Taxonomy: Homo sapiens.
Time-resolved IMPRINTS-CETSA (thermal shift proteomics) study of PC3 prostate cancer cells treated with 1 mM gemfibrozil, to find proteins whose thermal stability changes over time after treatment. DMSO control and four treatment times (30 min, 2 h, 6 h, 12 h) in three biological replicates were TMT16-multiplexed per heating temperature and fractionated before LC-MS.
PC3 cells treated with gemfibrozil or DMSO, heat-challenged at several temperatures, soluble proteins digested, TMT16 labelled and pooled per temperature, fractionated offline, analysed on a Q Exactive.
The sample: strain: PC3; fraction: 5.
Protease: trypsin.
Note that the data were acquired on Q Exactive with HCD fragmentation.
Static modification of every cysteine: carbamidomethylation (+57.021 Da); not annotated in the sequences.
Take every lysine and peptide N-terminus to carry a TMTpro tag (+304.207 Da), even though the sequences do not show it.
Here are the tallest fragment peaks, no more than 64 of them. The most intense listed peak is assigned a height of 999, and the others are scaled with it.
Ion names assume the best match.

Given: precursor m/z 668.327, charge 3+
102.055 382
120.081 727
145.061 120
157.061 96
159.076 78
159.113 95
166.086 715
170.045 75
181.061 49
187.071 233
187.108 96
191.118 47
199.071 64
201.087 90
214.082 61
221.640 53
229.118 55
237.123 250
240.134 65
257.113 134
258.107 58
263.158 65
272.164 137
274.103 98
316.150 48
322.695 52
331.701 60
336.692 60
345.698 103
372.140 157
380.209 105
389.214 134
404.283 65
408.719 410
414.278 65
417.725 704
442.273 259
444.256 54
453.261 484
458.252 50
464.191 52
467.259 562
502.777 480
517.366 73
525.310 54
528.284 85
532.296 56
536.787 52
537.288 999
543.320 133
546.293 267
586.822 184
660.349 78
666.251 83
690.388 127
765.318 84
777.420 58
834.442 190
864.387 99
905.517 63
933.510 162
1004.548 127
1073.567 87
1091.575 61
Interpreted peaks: y1 (166.086) | y2 (237.123) | b1 (442.273) | b1++ (221.640) | b2 (543.320) | b2++ (272.164) | b3 (690.388) | b3++ (345.698) | b4 (777.420) | b4++ (389.214) | b5 (834.442) | b5++ (417.725) | b6 (933.510) | b6++ (467.259) | b7 (1004.548) | b7++ (502.777) | b8 (1091.575) | b8++ (546.293) | b10++ (660.349) | b2-H2O (525.310) | b2-H2O++ (263.158) | b3-H2O++ (336.692) | b4-H2O++ (380.209) | b5-H2O++ (408.719) | b6-H2O++ (458.252) | b8-H2O (1073.567) | b8-H2O++ (537.288) | b9-H2O++ (586.822) | a1 (414.278) | a6 (905.517) | int. SG (145.061) | int. AS (159.076) | int. SV-CO (159.113) | int. GE (187.071) | int. SV (187.108) | int. EA (201.087) | int. VE (229.118) | int. GEA (258.107) | int. SGE (274.103) | int. SVE (316.150) | imm(E) (102.055) | imm(F) (120.081)
Ranking:
1. HTFSGVASVESSSGEAF, probability 0.99
Modified residues: only the fixed ones; Chemical formula: C81[13C]7H132N20[15N]2O31; Matched intensity: 81%; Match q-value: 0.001; Protein's organism: Bos taurus; Cleavage: one end was not made by the enzyme